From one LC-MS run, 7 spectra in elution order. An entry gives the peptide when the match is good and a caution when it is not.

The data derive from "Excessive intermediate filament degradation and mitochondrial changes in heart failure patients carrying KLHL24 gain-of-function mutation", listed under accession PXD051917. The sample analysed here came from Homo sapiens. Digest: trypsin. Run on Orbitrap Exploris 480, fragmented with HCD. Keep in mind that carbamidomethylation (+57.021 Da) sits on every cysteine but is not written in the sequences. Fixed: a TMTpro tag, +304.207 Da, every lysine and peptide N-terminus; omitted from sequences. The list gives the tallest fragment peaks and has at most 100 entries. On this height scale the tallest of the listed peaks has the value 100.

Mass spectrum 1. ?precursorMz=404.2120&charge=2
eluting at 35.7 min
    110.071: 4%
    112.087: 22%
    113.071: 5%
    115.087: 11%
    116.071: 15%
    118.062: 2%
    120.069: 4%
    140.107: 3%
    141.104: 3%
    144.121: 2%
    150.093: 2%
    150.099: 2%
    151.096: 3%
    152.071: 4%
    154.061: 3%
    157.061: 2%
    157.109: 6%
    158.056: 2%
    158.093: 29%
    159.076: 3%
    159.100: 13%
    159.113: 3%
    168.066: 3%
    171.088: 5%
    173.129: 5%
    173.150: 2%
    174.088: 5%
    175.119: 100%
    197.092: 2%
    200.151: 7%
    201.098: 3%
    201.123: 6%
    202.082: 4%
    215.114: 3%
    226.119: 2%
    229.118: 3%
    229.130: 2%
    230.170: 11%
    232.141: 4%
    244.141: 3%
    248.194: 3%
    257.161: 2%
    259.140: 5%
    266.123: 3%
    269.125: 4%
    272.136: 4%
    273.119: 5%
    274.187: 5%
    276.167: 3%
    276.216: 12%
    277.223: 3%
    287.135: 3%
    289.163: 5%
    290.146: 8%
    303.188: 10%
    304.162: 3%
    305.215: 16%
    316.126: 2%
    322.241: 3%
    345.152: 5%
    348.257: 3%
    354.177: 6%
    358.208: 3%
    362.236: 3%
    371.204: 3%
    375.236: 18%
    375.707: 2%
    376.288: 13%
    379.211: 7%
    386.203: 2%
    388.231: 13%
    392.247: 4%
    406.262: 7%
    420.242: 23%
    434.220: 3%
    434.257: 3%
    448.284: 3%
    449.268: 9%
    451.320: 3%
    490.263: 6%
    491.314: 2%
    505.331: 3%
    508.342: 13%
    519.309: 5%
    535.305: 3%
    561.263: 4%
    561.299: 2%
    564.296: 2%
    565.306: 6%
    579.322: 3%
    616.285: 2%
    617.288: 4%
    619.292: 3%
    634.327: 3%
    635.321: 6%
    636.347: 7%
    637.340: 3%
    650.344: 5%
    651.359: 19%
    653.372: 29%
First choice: no reliable match

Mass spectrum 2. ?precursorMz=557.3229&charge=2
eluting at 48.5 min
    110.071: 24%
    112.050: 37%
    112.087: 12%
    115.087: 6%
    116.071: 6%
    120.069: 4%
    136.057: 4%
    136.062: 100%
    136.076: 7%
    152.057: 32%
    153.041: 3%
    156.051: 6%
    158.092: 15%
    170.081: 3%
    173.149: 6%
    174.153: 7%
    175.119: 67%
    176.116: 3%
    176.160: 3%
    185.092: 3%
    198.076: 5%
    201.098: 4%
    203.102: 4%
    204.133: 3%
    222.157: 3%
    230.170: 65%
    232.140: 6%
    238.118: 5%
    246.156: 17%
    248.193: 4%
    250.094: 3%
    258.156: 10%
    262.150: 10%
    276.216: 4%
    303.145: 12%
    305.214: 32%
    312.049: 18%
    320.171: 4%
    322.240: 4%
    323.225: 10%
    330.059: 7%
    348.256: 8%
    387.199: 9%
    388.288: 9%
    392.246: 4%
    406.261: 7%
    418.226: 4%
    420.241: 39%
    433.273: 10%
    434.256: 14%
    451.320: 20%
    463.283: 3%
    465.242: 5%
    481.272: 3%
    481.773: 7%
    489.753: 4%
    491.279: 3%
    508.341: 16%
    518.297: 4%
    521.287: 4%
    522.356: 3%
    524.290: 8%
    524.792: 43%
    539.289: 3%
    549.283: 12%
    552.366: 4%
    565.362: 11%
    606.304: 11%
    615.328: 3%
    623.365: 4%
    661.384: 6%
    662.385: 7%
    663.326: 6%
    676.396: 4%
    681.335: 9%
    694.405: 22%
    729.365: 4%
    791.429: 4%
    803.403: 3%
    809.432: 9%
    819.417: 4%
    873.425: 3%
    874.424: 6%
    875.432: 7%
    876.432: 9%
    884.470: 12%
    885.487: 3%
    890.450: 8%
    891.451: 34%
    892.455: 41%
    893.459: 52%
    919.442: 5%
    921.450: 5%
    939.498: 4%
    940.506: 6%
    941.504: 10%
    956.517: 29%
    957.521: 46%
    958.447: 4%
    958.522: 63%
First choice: no confident match

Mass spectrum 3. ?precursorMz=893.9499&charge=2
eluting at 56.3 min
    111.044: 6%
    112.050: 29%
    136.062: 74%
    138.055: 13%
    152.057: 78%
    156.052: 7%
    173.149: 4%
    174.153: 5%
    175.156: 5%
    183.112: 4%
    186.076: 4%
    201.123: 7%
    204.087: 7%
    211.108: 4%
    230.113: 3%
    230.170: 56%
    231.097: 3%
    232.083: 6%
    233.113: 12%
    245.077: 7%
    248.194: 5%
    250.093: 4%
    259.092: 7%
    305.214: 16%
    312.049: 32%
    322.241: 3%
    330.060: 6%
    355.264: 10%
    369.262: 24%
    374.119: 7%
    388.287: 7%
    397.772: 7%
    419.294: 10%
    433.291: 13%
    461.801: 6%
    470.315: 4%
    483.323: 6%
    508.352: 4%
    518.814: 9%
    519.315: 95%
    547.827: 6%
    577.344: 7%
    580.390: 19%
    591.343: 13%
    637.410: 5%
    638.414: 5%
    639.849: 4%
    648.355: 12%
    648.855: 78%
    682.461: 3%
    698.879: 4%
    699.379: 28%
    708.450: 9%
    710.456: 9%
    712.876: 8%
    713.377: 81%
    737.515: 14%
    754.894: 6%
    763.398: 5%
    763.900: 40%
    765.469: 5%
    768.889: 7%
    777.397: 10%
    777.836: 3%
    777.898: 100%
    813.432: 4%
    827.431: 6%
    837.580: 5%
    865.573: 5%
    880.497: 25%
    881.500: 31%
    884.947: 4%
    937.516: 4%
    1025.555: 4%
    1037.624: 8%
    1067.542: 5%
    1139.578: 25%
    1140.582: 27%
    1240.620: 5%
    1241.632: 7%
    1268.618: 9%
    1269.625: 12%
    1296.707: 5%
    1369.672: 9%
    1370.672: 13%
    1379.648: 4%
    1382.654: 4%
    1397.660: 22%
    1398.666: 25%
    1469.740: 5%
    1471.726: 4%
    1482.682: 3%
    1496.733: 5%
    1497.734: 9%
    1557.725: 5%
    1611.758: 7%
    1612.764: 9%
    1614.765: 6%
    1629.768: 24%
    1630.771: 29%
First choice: unassigned

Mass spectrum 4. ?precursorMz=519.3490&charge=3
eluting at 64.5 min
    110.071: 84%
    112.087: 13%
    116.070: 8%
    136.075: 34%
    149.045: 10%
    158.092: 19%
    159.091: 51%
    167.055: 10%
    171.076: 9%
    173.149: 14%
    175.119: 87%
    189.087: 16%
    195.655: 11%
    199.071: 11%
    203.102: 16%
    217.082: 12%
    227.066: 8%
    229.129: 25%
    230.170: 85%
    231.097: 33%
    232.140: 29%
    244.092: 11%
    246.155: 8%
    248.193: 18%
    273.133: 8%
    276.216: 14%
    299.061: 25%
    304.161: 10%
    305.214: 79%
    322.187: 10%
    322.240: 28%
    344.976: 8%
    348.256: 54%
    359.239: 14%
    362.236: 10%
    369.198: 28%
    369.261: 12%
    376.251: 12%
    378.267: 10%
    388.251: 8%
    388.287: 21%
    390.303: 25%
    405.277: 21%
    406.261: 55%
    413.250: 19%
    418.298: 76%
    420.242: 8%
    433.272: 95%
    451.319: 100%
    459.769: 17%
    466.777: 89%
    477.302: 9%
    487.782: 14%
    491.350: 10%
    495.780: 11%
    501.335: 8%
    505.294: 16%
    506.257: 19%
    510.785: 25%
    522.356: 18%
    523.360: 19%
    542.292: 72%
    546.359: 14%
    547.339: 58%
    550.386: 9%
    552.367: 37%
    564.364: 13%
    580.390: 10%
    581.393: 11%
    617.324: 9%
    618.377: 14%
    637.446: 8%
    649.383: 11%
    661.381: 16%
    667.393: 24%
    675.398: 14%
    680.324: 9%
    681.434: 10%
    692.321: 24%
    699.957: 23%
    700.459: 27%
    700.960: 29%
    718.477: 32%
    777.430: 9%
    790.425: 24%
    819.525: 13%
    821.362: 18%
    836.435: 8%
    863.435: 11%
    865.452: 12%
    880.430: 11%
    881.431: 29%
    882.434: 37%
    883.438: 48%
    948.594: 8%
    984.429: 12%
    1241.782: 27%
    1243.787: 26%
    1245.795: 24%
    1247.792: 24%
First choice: no peptide assigned
A peptide near this m/z would explain some peaks: QIDQNWYEGEHHGR [z=4] - y1 = 175.119, y2 = 232.140, y3 = 369.198, y4 = 506.257, b2 = 546.359, b3 = 661.381, y6 = 692.321, y7 = 821.362, y8 = 984.429

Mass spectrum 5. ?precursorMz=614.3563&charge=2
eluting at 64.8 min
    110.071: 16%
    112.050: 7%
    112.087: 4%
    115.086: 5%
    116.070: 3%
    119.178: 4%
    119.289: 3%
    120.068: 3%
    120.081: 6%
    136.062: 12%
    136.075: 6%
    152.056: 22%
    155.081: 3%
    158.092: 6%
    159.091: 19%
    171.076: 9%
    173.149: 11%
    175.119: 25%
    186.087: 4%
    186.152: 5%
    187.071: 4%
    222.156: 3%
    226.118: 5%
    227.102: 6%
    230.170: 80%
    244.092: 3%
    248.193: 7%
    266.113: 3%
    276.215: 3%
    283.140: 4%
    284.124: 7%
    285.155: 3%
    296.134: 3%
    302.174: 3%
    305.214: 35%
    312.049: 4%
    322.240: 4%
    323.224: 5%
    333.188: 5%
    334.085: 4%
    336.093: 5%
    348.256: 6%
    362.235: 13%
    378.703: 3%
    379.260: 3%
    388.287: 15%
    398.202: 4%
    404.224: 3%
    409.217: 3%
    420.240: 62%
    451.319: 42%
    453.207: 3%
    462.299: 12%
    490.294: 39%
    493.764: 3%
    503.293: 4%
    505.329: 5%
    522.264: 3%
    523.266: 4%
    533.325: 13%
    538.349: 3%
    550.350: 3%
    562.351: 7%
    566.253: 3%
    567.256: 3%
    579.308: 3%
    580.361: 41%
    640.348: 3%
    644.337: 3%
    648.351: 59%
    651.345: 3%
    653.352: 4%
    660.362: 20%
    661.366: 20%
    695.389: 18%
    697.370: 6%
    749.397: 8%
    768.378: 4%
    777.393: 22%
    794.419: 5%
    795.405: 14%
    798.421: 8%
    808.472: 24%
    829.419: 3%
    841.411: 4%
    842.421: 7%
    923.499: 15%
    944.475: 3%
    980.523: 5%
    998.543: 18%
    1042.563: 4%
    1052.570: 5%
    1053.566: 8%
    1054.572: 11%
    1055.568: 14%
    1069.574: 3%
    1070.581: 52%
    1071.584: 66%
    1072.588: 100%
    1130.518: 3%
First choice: none found

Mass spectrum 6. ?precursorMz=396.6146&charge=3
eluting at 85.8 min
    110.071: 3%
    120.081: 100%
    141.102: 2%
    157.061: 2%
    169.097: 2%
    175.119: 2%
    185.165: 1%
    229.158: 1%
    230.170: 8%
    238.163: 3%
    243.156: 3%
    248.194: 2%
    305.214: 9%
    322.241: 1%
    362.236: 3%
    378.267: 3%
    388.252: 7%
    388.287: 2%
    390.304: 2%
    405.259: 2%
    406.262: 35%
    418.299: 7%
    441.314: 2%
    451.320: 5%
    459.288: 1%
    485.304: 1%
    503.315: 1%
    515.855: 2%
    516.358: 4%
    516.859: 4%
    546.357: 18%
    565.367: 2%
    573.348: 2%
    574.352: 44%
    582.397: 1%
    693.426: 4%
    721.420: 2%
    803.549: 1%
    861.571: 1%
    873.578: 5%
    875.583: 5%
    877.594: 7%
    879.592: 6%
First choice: unidentified

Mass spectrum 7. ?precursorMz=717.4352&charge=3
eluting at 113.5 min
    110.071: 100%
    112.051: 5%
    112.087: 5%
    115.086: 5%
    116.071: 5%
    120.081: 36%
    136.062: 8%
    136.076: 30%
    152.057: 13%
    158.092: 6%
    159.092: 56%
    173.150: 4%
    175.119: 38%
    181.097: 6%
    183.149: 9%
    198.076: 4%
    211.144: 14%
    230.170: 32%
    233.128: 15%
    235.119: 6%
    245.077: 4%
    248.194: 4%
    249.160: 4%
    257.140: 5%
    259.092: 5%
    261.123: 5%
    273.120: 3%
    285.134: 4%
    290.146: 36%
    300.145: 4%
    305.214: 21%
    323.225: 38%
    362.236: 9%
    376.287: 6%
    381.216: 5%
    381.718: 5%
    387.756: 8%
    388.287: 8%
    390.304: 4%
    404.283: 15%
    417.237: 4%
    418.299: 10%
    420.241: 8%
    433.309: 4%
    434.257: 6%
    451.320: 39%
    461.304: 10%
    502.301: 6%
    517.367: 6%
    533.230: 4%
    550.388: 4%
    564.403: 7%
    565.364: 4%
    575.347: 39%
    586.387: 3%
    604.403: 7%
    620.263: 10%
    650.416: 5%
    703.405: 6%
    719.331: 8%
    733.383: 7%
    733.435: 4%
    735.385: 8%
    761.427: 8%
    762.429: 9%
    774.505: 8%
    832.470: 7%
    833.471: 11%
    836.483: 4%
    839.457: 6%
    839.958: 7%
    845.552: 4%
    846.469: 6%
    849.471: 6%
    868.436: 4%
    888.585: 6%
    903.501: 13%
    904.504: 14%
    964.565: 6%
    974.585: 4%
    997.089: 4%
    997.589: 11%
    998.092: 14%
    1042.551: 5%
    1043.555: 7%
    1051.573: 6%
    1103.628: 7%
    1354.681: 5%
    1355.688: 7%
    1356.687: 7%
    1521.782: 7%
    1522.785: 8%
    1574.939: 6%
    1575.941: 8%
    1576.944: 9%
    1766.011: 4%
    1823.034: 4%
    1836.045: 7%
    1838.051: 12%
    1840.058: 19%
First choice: DGGAQLLFRPLLNK (0.45)
Peaks accounted for: y1 = 451.320, Imm-F = 120.081, tag ion = 305.214, b1 = 420.241, y4-17 = 774.505, y4-17^2 = 387.756, b5 = 733.383, b6 = 846.469, y5 = 888.585, Imm-R-17 = 112.087, y2 = 565.364, y1-18 = 433.309